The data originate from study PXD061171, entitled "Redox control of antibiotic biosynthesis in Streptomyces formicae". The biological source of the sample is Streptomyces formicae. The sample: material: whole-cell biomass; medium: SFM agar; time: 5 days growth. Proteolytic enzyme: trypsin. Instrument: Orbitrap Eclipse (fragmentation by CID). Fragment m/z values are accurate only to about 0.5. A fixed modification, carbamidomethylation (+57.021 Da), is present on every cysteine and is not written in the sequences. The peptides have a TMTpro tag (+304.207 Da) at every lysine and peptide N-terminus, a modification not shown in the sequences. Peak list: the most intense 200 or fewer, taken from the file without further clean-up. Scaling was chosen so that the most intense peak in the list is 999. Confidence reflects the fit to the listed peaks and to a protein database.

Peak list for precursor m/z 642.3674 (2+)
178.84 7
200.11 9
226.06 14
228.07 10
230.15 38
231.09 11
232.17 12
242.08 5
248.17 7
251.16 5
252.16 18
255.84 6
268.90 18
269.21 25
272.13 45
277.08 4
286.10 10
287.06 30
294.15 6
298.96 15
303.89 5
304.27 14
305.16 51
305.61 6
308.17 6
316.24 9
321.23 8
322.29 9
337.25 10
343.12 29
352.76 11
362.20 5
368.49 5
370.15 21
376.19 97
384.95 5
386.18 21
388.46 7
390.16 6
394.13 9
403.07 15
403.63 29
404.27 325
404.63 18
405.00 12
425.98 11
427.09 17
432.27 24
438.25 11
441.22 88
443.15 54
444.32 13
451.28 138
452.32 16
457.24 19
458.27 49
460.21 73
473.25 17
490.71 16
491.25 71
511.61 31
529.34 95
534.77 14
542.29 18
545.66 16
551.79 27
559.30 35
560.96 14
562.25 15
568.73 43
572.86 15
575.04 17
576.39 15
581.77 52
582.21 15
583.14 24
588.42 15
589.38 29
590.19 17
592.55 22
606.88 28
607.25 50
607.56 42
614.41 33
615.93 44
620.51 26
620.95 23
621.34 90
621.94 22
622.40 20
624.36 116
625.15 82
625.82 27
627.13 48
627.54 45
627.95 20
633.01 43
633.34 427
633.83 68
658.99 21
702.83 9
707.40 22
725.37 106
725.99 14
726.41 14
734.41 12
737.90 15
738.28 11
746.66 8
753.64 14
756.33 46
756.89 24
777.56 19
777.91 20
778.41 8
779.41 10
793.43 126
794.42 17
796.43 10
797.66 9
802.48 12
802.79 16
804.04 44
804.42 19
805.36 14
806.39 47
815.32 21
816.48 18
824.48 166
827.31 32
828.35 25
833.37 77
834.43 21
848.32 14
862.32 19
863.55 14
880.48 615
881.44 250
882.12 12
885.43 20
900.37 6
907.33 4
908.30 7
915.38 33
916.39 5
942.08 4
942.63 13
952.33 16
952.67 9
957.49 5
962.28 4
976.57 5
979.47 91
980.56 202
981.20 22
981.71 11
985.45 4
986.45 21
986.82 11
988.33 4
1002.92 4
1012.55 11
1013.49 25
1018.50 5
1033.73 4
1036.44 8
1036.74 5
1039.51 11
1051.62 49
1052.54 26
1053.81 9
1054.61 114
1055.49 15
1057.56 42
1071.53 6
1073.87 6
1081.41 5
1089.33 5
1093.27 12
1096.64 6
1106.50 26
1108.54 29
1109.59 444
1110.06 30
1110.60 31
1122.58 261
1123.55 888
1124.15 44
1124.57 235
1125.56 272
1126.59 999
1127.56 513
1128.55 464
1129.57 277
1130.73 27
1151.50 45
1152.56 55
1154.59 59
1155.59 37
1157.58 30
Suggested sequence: VSFSVGVER - confident
Modifications: only the fixed ones; Formula: C51[13C]7H95N13[15N]2O17; Precursor mass error: -0.3 ppm; Share of listed intensity explained: 27%; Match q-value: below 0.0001; Protein: Large ribosomal subunit protein bL19 (rplS, A0A291QGZ9); Residues: 64-72; Precursor neutral mass: 1282.720 Da
Identified fragments: 880.48 (y8+), 1109.59 (b8+), 633.34 (precursor-H2O++), 404.27 (b1+), 980.56 (b7+), 824.48 (b5+), 793.43 (y7+), 725.37 (b4+), 376.19 (a1+), 621.34 (b3-NH3+), 441.22 (y8++), 460.21 (y4+), 491.25 (b2+), 806.39 (b5-H2O+), 559.30 (y5+), 707.40 (b4-H2O+), 386.18 (y3-NH3+), 794.42 (y7+ isotope)